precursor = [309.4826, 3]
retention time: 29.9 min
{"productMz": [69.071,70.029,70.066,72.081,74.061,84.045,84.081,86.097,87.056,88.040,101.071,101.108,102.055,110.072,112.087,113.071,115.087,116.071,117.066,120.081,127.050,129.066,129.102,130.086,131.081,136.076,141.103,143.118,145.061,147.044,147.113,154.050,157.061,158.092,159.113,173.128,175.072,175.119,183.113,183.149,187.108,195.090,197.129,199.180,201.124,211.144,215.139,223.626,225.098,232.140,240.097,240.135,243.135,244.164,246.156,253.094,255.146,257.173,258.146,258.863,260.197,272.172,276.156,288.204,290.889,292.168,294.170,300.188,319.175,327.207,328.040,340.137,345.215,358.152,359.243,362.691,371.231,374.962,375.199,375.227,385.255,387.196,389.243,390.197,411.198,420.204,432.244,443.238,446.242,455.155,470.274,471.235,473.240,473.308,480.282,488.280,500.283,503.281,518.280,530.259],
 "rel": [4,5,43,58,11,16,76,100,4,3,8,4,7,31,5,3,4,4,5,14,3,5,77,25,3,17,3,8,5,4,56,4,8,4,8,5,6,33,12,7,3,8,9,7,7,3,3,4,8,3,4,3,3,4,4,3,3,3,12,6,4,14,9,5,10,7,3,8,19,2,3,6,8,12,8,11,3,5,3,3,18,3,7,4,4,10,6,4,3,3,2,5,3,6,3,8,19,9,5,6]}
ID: SDSHDIPR, 0.99
PTMs: none
Molecular formula: C37H59N13O15
Theoretical neutral mass: 925.4254 Da
Share of listed intensity explained: 30%
Backbone bonds with an ion: 7 of 7
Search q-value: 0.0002
Protein: Heme A synthase COX15 (COX15, Q7KZN9)
Neutral mass: 925.426 Da
Order taken from the database: none
Ions assigned: 175.12 [y1], 272.17 [y2], 385.26 [y3], 500.28 [y4], 319.18 [y5²⁺], 362.69 [y6²⁺], 420.20 [y7²⁺], 158.09 [y1-NH3], 255.15 [y2-NH3], 411.20 [y7-H2O²⁺], 175.07 [a2], 455.16 [DSHD internal], 70.07 [Imm-P], 86.10 [Imm-L/I], 88.04 [Imm-D], 110.07 [Imm-H], 112.09 [Imm-R-NH3]

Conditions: Origin (species): Homo sapiens. Experimental condition: material: cells; extract: anti-Flag immunoprecipitation. Peptides were generated by digestion with trypsin. Data were collected with HCD fragmentation on Q Exactive HF.